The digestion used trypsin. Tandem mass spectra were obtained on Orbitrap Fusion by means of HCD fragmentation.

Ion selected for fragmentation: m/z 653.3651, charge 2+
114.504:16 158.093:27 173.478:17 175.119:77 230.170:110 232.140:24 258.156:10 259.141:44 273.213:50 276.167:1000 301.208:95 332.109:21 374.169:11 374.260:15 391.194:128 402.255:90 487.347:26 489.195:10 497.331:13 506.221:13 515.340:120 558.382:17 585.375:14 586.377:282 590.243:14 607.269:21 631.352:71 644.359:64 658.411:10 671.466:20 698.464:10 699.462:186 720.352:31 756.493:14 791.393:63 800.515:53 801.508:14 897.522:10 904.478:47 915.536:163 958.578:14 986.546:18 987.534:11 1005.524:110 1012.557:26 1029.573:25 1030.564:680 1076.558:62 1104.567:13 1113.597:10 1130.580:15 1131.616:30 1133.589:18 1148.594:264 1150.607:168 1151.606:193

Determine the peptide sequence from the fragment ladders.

Converting the precursor at m/z 653.3651 (2+) to neutral mass gives 1304.716 Da.

For the y series, read from the C-terminus and start from water plus a proton (19.018):
y1 175.119: +156.101 = R
y2 276.167: +101.048 = T
y3 391.194: +115.027 = D
y4 506.221: +115.027 = D
y5 607.269: +101.048 = T
y6 720.352: +113.083 = L/I
y7 791.393: +71.041 = A
y8 904.478: +113.085 = L/I
y9 1005.524: +101.046 = T
From the last y ion to the whole peptide (MH+): 300.20 = A with the terminal +229.16

The b ladder begins at 1.007 (a proton) and is read from the N-terminus:
b1 301.208: +300.201 = A with the terminal +229.16
b2 402.255: +101.047 = T
b3 515.340: +113.085 = L/I
b4 586.377: +71.037 = A
b5 699.462: +113.085 = L/I
b6 800.515: +101.053 = T
b7 915.536: +115.021 = D
b8 1030.564: +115.028 = D
b9 1131.616: +101.052 = T
Whole peptide (MH+, less water) minus the last b ion: 156.10 = R

Match: [TMT6plex]-ATLAITDDTR, calculated mass 1304.714 Da. The masses do not tell L from I, so that choice is not read from the ladders.

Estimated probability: 99%
Fragment annotation: 158.09 = y1-NH3 | 175.12 = y1 | 230.17 = cleaved tag | 258.16 = y2-H2O | 259.14 = y2-NH3 | 273.21 = a1 | 276.17 = y2 | 301.21 = b1 | 332.11 = internal TDD | 374.17 = y3-NH3 | 374.26 = a2 | 391.19 = y3 | 402.26 = b2 | 487.35 = a3 | 489.20 = y4-NH3 | 497.33 = b3-H2O | 506.22 = y4 | 515.34 = b3 | 558.38 = a4 | 586.38 = b4 | 590.24 = y5-NH3 | 607.27 = y5 | 644.36 = p-H2O++ | 671.47 = a5 | 699.46 = b5 | 720.35 = y6 | 791.39 = y7 | 800.52 = b6 | 897.52 = b7-H2O | 904.48 = y8 | 915.54 = b7 | 1005.52 = y9 | 1012.56 = b8-H2O | 1030.56 = b8 | 1113.60 = b9-H2O | 1131.62 = b9